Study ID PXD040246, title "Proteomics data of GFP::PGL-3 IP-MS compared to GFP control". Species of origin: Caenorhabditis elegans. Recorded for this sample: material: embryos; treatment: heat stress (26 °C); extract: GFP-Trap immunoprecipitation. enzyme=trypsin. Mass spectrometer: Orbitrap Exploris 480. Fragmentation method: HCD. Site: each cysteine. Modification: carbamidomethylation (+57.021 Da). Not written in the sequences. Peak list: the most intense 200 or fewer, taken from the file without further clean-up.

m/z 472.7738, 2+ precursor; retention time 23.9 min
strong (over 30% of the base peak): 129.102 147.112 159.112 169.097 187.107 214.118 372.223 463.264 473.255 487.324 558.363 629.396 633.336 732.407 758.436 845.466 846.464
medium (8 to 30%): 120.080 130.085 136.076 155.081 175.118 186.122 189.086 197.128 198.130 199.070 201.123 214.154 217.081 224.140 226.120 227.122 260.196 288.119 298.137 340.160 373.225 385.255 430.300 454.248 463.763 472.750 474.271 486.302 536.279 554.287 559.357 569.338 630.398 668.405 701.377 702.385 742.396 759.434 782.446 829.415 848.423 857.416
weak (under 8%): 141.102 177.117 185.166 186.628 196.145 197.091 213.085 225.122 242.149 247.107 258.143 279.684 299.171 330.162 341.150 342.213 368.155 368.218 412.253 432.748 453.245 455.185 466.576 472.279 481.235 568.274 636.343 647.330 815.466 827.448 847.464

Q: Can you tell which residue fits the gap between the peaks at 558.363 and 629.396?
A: Here the gap is 71.033, a match for alanine (A) with its residue mass of 71.037.

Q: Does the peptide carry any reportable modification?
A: No modifications to list.

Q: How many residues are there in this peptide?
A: 10 residues.

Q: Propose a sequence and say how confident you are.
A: VSEAAGGLIK 0.99

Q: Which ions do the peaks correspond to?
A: y1 = 147.112 | y2 = 260.196 | y4 = 430.300 | y5 = 487.324 | y6 = 558.363 | y6++ = 279.684 | y7 = 629.396 | y8 = 758.436 | y9 = 845.466 | b2 = 187.107 | y1-H2O = 129.102 | y1-NH3 = 130.085 | y9-H2O = 827.448 | b2-H2O = 169.097 | b3-H2O = 298.137 | a2 = 159.112 | int. SE-CO = 189.086 | int. SE-H2O = 199.070 | int. SE = 217.081 | int. SEA = 288.119 | int. AGGL = 299.171 | y7 iso1 = 630.398 | y8 iso1 = 759.434 | y9 iso1 = 846.464 | y9 iso2 = 847.464